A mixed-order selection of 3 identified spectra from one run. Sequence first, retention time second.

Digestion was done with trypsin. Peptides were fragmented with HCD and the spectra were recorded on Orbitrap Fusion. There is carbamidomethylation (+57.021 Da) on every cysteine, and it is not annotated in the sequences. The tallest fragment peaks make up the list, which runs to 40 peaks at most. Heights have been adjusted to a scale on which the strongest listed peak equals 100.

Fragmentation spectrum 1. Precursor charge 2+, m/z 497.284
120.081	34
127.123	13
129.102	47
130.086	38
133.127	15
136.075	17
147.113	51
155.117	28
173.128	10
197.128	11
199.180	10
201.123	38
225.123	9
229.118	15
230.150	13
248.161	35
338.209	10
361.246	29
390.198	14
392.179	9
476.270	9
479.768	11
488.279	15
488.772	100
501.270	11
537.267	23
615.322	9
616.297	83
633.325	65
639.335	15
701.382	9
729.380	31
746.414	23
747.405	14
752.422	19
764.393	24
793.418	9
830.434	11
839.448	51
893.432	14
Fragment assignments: 147.113: y1, 248.161: y2, 361.246: y3, 476.270: y4, 639.335: y5, 752.422: y6, 839.448: y7, 155.117: b1, 633.325: b5, 746.414: b6, 129.102: y1-H2O, 130.086: y1-NH3, 230.150: y2-H2O, 225.123: b2-NH3, 338.209: b3-NH3, 501.270: b4-NH3, 615.322: b5-H2O, 616.297: b5-NH3, 729.380: b6-NH3, 830.434: b7-NH3, 127.123: a1, 488.279: precursor-H2O++, 488.772: precursor-NH3++, 173.128: int. SL-CO, 201.123: int. SL, 229.118: int. DL, 392.179: int. LYD, 136.075: Y immonium
ID: [Delta:H(2)C(2)]-KSLYDLTK (90%)
Retention time: 69.0 min

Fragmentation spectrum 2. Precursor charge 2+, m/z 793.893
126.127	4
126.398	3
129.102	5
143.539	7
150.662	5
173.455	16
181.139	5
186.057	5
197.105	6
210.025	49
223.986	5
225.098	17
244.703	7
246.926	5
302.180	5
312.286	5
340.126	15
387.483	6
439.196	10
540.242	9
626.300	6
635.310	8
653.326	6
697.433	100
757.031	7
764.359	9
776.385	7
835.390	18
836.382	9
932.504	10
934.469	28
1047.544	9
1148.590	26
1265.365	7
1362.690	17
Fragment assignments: 764.359: y7, 835.390: y8, 934.469: y9, 1047.544: y10, 1148.590: y11, 1362.690: y13, 225.098: b2, 340.126: b3, 439.196: b4, 540.242: b5, 653.326: b6, 635.310: b6-H2O, 197.105: a2
ID: SHDVTIVANSTEASR (99%)
Retention time: 51.5 min

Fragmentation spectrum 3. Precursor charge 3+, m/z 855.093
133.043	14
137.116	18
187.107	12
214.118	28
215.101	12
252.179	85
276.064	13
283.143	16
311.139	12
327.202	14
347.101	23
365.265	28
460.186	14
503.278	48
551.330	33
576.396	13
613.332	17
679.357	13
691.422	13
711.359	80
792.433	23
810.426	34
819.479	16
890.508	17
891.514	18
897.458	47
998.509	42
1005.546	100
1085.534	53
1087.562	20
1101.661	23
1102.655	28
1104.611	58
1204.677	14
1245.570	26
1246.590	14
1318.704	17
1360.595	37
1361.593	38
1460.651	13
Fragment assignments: 252.179: y2, 365.265: y3, 551.330: y5, 711.359: y6, 810.426: y7, 897.458: y8, 998.509: y9, 1085.534: y10, 1245.570: y11, 1360.595: y12, 214.118: b2, 327.202: b3, 576.396: b5, 691.422: b6, 819.479: b7, 890.508: b8, 1005.546: b9, 503.278: b9++, 1104.611: b10, 1318.704: b12, 137.116: y1-H2O, 187.107: int. SV, 215.101: int. DV, 276.064: int. DC, 347.101: int. CGE, 460.186: int. CGEL, 133.043: C(cam) immonium, 891.514: b8 iso1, 1361.593: y12 iso1
ID: VNLK[Label:13C(6)15N(2)]LDQADVVDCSTSVCGELPK[Label:13C(6)15N(2)] (99%)
Retention time: 124.5 min